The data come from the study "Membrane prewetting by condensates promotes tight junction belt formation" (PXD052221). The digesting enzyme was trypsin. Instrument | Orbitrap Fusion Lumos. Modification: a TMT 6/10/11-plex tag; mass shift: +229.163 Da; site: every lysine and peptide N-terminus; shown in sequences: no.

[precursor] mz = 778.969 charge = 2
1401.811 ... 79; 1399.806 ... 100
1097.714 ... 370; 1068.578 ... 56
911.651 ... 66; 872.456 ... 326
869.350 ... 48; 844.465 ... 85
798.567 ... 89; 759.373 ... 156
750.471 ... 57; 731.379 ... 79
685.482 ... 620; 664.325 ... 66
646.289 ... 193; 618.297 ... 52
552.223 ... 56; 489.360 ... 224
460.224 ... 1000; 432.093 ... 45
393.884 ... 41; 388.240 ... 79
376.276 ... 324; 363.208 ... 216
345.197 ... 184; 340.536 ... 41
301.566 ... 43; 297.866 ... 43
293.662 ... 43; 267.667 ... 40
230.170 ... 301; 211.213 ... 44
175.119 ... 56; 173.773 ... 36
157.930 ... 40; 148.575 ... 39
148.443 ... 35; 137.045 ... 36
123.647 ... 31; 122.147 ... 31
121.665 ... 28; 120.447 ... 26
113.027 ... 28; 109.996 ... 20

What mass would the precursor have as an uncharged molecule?
Multiplying (m/z − 1.00728) by 2 gives a neutral mass of 1555.923 Da.

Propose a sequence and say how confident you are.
{"DN(+0.98)GELLPVLK": "very high, 99%"}

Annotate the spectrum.
230.170 [whole tag], 345.197 [b1], 376.276 [y1], 460.224 [b2], 489.360 [y2], 618.297 [a4], 646.289 [b4], 685.482 [y4], 731.379 [a5], 759.373 [b5], 798.567 [y5], 844.465 [a6], 872.456 [b6], 911.651 [y6], 1068.578 [b8], 1097.714 [y8]

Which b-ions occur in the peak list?
b1, b2, b4, b5, b6 and b8.